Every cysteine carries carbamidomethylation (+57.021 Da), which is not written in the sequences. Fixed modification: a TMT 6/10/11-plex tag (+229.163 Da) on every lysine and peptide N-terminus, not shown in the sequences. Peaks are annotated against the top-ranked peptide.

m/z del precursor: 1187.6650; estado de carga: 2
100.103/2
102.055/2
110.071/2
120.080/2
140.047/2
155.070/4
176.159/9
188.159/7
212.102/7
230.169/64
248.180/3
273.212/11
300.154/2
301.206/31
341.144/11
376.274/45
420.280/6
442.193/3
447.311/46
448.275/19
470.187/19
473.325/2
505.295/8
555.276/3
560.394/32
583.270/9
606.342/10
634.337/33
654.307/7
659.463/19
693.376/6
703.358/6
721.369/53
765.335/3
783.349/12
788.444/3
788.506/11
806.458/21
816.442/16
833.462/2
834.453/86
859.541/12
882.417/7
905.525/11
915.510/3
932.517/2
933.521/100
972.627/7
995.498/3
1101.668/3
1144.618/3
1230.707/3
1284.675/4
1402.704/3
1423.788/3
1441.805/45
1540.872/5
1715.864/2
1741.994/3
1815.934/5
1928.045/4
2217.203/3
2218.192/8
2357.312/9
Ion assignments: y1 at 376.274; y2 at 447.311; y3 at 560.394; y4 at 659.463; y5 at 788.506; y6 at 859.541; y7 at 972.627; y8 at 1101.668; y9 at 1230.707; y11 at 1441.805; y12 at 1540.872; b1 at 301.206; b2 at 448.275; b3 at 505.295; b4 at 634.337; b5 at 721.369; b6 at 834.453; b7 at 933.521; b9 at 1144.618; b11 at 1402.704; b14 at 1715.864; y11-H2O at 1423.788; b5-H2O at 703.358; b6-H2O at 816.442; b7-H2O at 915.510; a1 at 273.212; a2 at 420.280; a4 at 606.342; a5 at 693.376; a6 at 806.458; a7 at 905.525; internal PN at 212.102; internal AEV at 300.154; internal PNE at 341.144; internal PNEE at 470.187; internal PNEEL at 583.270; internal PNEELA at 654.307; E immonium at 102.055; F immonium at 120.080; tag ion at 230.169
Proposed peptides:
1) AFGESLVPNEELAEVIAK	99%
Mods: only the fixed ones; Mass error: -1.8 ppm; Share of listed intensity explained: 88%; Bonds covered: 16 of 17; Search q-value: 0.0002; Source protein: FAD synthase (NEMVEDRAFT_v1g204022, A7RYI4); Stretches of unproven order: P8-N9

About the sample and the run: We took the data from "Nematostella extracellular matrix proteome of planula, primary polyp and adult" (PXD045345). Sample: Nematostella vectensis. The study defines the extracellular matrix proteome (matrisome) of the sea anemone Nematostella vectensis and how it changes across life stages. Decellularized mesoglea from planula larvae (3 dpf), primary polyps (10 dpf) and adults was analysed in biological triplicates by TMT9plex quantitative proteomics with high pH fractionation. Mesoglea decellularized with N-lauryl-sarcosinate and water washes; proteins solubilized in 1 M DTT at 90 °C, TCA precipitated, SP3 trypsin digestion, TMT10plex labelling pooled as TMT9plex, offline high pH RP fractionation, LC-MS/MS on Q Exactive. Sample conditions: material: decellularized mesoglea (extracellular matrix). Protein cleavage by trypsin. Instrument = Q Exactive.